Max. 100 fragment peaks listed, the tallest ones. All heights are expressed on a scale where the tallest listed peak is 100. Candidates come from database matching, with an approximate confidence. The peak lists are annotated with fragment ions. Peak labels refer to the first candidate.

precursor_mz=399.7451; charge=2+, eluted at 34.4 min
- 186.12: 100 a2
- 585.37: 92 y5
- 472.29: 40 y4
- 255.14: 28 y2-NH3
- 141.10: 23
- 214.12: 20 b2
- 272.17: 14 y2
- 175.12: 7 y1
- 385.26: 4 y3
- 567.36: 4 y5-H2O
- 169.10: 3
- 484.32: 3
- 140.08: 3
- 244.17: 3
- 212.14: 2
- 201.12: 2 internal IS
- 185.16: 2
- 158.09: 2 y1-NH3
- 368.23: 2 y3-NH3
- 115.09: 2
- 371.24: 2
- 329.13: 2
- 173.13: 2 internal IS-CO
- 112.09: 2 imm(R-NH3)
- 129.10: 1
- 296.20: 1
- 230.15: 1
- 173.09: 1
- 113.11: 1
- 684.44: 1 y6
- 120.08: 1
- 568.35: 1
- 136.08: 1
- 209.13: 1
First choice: [Carbamidomethyl]-GVISIPR, 70%

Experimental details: Sampled organism(s): Homo sapiens. Recorded for this sample: material: brain tumor tissue lysate; treatment: immunoprecipitation with anti-ANXA2 antibody; extract: ANXA2 immunoprecipitate, SDS-PAGE separated. The protein sample was treated with trypsin for digestion. Recorded with HCD fragmentation (instrument: Q Exactive).